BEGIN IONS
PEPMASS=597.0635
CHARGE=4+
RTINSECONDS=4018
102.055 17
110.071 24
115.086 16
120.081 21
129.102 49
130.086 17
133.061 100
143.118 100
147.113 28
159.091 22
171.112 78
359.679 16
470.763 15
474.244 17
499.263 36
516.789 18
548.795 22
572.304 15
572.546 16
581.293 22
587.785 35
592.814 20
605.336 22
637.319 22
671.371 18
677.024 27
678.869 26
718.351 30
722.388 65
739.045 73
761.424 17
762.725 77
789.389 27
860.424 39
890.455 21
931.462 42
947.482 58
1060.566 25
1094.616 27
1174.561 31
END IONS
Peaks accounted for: 143.118 a2; 171.112 b2; 762.725 y22+++; 739.045 y21+++; 129.102 y1-H2O; 931.462 y9; 860.424 y8; 587.785 y11++; 1174.561 y11; 718.351 y6; 147.113 y1; 789.389 y7; 677.024 y19+++; 110.071 Imm-H; 159.091 Imm-W; 581.293 y5; 637.319 y12++; 120.081 Imm-F; 130.086 y1-NH3; 102.055 Imm-E; 359.679 y6++; 470.763 b9++
Best hit: VAADLRDKATAVGWAAAHFSAEK
P(correct): 0.99
Competing matches: nothing close
Intensity explained: 60%
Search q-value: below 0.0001
Observed mass: 2384.225 Da

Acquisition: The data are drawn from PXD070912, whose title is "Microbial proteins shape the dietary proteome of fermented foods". Metaproteomic survey of 17 fermented foods, each analysed in triplicate, to measure how much microbial protein contributes to the food proteome. This subset holds three tempeh runs. Experimental condition: material: tempeh; extract: SDS lysate, S-Trap tryptic peptides. The proteins had been digested by trypsin. Instrument and fragmentation method: Orbitrap Exploris 480, HCD.